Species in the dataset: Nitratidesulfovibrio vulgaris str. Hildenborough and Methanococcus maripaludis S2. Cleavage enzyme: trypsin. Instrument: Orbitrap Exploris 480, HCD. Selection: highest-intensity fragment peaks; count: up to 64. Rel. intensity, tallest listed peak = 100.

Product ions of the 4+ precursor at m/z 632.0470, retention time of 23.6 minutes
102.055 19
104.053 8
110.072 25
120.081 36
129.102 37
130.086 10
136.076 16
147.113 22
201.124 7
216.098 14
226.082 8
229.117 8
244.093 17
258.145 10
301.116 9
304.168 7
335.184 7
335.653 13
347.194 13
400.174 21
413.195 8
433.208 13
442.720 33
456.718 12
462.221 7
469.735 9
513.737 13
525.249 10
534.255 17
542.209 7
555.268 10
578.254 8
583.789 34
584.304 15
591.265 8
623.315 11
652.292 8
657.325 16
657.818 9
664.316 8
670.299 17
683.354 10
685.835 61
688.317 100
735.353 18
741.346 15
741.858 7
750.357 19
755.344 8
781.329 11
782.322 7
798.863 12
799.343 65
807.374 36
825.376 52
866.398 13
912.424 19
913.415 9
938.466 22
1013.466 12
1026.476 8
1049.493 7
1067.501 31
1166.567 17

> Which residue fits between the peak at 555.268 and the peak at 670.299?
The separation is 115.031, consistent with aspartate (D) at residue mass 115.027.

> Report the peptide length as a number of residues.
The peptide has 22 residues.

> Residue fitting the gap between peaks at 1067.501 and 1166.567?
Observed difference: 99.066. Matching residue: valine (V). Residue mass: 99.068.

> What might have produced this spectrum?
#1 SKHMADEINEGFVEIHPEDAEK (99%)

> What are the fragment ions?
147.113: y1, 347.194: y3, 462.221: y4, 591.265: y5, 688.317: y6, 825.376: y7, 413.195: y7++, 938.466: y8, 469.735: y8++, 1067.501: y9, 534.255: y9++, 1166.567: y10, 583.789: y10++, 657.325: y11++, 685.835: y12++, 750.357: y13++, 807.374: y14++, 555.268: b5, 670.299: b6, 335.653: b6++, 799.343: b7, 400.174: b7++, 912.424: b8, 456.718: b8++, 1026.476: b9, 513.737: b9++, 578.254: b10++, 129.102: y1-H2O, 130.086: y1-NH3, 258.145: y2-H2O, 1049.493: y9-H2O, 525.249: y9-H2O++, 741.346: y13-H2O++, 798.863: y14-NH3++, 335.184: b3-H2O, 652.292: b6-H2O, 781.329: b7-H2O, 782.322: b7-NH3, 201.124: internal-VE-CO, 216.098: internal-NE-CO, 226.082: internal-NE-H2O, 229.117: internal-VE, 244.093: internal-NE, 301.116: internal-NEG, 304.168: internal-GFV, 433.208: internal-EGFV, 542.209: internal-PEDAE, 102.055: Imm-E, 104.053: Imm-M, 110.072: Imm-H, 120.081: Imm-F

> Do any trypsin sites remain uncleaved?
1, after K2.

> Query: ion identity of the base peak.
Assignment for m/z 688.317: y6, i.e. the last 6 residues (PEDAEK), charge 1+.

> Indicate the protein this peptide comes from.
F420-dependent formate dehydrogenase 1 subunit alpha (fdhA1, Q6LXQ1, Methanococcus maripaludis), residues 582 to 603.

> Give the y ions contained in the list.
y1, y3, y4, y5, y6, y7, y8, y9, y10, y11, y12, y13 and y14.